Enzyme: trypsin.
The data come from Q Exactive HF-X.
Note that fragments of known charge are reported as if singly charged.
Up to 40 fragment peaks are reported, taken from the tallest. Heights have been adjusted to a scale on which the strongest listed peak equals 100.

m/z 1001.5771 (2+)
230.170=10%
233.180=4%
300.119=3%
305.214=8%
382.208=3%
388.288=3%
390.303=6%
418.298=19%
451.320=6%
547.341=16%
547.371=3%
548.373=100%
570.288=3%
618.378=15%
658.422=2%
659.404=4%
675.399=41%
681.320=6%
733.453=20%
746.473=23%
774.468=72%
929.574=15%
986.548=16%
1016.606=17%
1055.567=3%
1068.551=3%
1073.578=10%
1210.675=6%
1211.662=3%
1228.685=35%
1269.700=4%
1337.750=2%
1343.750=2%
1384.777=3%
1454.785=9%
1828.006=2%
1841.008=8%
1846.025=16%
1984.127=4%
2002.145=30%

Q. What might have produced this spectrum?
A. (tmtpro)-LEAGVPDSPVGQPK(tmtpro)
Assignment confidence: 99%

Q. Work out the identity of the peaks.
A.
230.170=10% [?]
233.180=4% [?]
300.119=3% [internal PDS]
305.214=8% [tag ion]
382.208=3% [internal PVGQ]
388.288=3% [?]
390.303=6% [a1]
418.298=19% [b1]
451.320=6% [y1]
547.341=16% [b2]
547.371=3% [?]
548.373=100% [y2]
570.288=3% [?]
618.378=15% [b3]
658.422=2% [y3-18]
659.404=4% [y3-17]
675.399=41% [b4]
681.320=6% [?]
733.453=20% [y4]
746.473=23% [a5]
774.468=72% [b5]
929.574=15% [y6]
986.548=16% [b7]
1016.606=17% [y7]
1055.567=3% [b8-18]
1068.551=3% [?]
1073.578=10% [b8]
1210.675=6% [y9-18]
1211.662=3% [y9-17]
1228.685=35% [y9]
1269.700=4% [b10]
1337.750=2% [?]
1343.750=2% [?]
1384.777=3% [y11]
1454.785=9% [b12]
1828.006=2% [?]
1841.008=8% [?]
1846.025=16% [?]
1984.127=4% [?]
2002.145=30% [precursor]

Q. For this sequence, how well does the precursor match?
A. Using the theoretical m/z of 1001.5769, one obtains an error of +0.2 ppm.

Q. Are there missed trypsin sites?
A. Count: 0.